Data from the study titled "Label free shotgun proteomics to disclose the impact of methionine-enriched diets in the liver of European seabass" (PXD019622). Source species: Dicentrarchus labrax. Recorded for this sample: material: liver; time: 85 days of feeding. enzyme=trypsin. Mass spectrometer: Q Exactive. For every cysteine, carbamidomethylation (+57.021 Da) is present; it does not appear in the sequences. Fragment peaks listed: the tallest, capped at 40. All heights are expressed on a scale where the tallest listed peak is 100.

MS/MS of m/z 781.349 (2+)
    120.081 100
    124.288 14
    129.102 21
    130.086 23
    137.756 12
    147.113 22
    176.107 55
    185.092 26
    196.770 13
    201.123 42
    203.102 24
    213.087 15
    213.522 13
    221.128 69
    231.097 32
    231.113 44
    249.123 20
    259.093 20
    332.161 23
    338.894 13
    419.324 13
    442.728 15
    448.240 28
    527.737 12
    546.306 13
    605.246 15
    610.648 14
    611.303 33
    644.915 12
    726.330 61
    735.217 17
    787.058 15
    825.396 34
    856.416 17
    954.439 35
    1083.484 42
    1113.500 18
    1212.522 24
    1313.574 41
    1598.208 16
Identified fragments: 147.113: y1; 448.240: y4; 611.303: y5; 726.330: y6; 825.396: y7; 954.439: y8; 1083.484: y9; 1212.522: y10; 1313.574: y11; 249.123: b2; 129.102: y1-H2O; 130.086: y1-NH3; 231.113: b2-H2O; 332.161: b3-H2O; 221.128: a2; 185.092: int TT-H2O; 203.102: int TT; 213.087: int TE-H2O; 231.097: int TE; 259.093: int EE; 120.081: imm F
Candidate: FTTEEEVDYTAEK
Assignment confidence: 0.99
Modifications: none; Calculated monoisotopic mass: 1560.6831 Da; Matched intensity: 69%; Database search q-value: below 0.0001; Precursor neutral mass: 1560.683 Da